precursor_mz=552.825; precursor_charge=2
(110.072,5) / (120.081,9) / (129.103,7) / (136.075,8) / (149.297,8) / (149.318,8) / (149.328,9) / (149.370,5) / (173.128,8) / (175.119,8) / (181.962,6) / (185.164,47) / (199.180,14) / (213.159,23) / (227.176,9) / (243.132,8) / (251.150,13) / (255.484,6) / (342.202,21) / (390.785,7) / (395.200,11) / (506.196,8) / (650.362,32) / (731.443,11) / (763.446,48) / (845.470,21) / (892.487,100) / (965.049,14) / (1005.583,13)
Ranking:
  VLELVGVGYR 0.99
Mods: none
Chemical formula: C51H85N13O14
Theoretical neutral mass: 1103.6339 Da
Taxon: Staphylococcus aureus
Neutral mass: 1103.635 Da
Marked peaks:
(110.072,5) (none) / (120.081,9) (none) / (129.103,7) (none) / (136.075,8) (immonium Y) / (149.297,8) (none) / (149.318,8) (none) / (149.328,9) (none) / (149.370,5) (none) / (173.128,8) (none) / (175.119,8) (y1+) / (181.962,6) (none) / (185.164,47) (a2+) / (199.180,14) (none) / (213.159,23) (b2+) / (227.176,9) (none) / (243.132,8) (LE internal) / (251.150,13) (none) / (255.484,6) (none) / (342.202,21) (b3+) / (390.785,7) (none) / (395.200,11) (y3+) / (506.196,8) (none) / (650.362,32) (y6+) / (731.443,11) (none) / (763.446,48) (y7+) / (845.470,21) (none) / (892.487,100) (y8+) / (965.049,14) (none) / (1005.583,13) (none)

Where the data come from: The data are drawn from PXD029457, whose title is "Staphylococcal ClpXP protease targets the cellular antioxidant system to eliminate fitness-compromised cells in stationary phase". The sample was sourced from Staphylococcus aureus. Cleavage enzyme: trypsin. Instrument | Orbitrap Fusion Lumos.